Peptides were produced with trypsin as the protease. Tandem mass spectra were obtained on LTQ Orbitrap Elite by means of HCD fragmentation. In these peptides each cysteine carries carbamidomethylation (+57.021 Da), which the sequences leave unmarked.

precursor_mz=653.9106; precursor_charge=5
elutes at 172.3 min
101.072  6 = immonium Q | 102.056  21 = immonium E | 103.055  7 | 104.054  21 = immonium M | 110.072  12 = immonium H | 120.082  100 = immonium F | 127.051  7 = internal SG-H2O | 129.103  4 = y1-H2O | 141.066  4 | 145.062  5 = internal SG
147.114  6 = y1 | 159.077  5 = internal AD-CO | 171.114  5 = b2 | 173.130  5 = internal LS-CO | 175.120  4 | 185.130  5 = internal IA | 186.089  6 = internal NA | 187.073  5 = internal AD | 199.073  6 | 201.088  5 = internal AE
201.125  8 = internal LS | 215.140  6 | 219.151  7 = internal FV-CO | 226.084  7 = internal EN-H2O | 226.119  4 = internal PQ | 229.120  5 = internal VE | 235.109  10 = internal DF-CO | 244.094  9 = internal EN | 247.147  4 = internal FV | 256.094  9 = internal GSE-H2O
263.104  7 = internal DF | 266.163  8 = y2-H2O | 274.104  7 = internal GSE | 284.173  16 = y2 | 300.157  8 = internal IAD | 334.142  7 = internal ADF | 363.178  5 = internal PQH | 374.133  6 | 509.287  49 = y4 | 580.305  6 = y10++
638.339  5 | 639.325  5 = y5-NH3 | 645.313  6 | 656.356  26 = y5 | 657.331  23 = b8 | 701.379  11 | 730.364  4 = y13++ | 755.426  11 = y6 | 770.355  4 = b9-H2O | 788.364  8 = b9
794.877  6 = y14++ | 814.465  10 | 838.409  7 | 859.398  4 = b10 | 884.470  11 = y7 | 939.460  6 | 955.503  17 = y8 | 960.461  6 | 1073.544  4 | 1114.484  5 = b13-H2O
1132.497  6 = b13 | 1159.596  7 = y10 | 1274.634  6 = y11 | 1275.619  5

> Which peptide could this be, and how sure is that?
LGLSGGGDMAGSEIADFVENADGFAEVFPQHK 99%

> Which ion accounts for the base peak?
The peak at m/z 120.082 is assigned to immonium F, which represents the immonium ion of phenylalanine.

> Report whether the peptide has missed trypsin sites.
There are none.